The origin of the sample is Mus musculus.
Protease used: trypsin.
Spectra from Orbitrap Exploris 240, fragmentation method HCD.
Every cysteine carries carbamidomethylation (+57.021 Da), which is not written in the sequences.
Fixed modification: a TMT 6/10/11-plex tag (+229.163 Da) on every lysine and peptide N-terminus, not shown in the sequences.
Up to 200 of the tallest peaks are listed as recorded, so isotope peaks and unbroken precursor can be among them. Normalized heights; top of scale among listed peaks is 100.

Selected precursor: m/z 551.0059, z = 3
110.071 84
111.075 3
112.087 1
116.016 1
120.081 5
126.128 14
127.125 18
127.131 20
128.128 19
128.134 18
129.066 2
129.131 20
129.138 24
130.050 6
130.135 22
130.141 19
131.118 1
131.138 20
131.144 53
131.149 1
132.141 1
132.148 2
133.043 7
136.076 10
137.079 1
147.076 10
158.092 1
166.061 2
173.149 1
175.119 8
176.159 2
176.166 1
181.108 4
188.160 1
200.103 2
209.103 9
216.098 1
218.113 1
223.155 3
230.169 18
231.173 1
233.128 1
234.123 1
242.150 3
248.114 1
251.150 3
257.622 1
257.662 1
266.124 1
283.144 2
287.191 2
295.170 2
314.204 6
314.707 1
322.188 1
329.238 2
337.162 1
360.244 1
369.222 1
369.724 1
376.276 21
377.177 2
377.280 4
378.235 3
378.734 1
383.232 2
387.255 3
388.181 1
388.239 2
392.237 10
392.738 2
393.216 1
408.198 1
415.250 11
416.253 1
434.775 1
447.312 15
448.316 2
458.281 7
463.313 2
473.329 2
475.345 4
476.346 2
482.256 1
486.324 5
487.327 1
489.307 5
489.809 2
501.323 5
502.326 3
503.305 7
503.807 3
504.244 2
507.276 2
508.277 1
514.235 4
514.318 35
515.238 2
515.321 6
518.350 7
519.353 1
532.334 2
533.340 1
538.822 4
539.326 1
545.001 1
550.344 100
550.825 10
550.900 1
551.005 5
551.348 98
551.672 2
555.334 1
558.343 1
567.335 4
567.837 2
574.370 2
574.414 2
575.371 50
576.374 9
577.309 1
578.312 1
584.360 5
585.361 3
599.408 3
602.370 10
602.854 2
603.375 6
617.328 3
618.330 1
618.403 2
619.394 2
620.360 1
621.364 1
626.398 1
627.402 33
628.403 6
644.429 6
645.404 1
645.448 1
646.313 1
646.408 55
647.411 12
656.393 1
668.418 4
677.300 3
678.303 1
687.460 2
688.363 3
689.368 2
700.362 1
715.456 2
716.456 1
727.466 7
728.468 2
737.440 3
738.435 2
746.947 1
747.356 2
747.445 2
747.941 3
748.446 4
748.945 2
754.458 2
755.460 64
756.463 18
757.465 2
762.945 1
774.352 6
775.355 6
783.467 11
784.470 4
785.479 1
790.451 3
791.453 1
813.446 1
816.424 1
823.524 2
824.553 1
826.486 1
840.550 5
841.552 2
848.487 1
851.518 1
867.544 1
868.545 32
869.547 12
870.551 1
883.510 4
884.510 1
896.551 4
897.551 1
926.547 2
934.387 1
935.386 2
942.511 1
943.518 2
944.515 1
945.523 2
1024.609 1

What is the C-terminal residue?
Lysine (K).

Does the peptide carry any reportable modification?
No, there is none to report.

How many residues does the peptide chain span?
The peptide has 12 residues.

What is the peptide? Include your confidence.
GQVLQLHAGAAK, 99%

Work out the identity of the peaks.
110.071 imm(H)
755.460 b5
646.408 y5
131.144 reporter
575.371 y4
514.318 b3
627.402 b4
868.545 b6
129.138 reporter
130.135 reporter
376.276 y1
131.138 reporter
129.131 reporter
127.131 reporter
130.141 reporter
128.128 reporter
230.169 intact tag
756.463 b5 M+1
128.134 reporter
127.125 reporter
447.312 y2
126.128 reporter
647.411 y5 M+1
869.547 b6 M+1
783.467 y6
415.250 b2
392.237 y6²⁺
576.374 y4 M+1
209.103 int HA
518.350 y3
727.466 a5
503.305 b7²⁺
628.403 b4 M+1
515.321 b3 M+1
840.550 a6
486.324 a3
551.005 p³⁺
501.323 y3-NH3
567.335 b9²⁺
377.280 y1 M+1
538.822 b8²⁺
181.108 int HA-CO
784.470 y6 M+1
896.551 y7
503.807 b7²⁺ M+1
251.150 int LH
223.155 int LH-CO
502.326 y3-NH3 M+1
111.075 imm(H) M+1
387.255 a2
599.408 a4
242.150 int LQ
132.148 reporter M+1
602.854 b10²⁺
392.738 y6²⁺ M+1
448.316 y2 M+1
287.191 b1
728.468 a5 M+1
129.066 int AG
567.837 b9²⁺ M+1
200.103 int AGA
757.465 b5 M+2
841.552 a6 M+1
851.518 b6-NH3
519.353 y3 M+1
539.326 b8²⁺ M+1
132.141 reporter M+1
131.149 reporter
231.173 intact tag M+1
322.188 int LHA
870.551 b6 M+2
558.343 y4-NH3
416.253 b2 M+1
785.479 y6 M+2
545.001 p-H2O³⁺
1024.609 y8
897.551 y7 M+1
266.124 int HAG
337.162 int HAGA
487.327 a3 M+1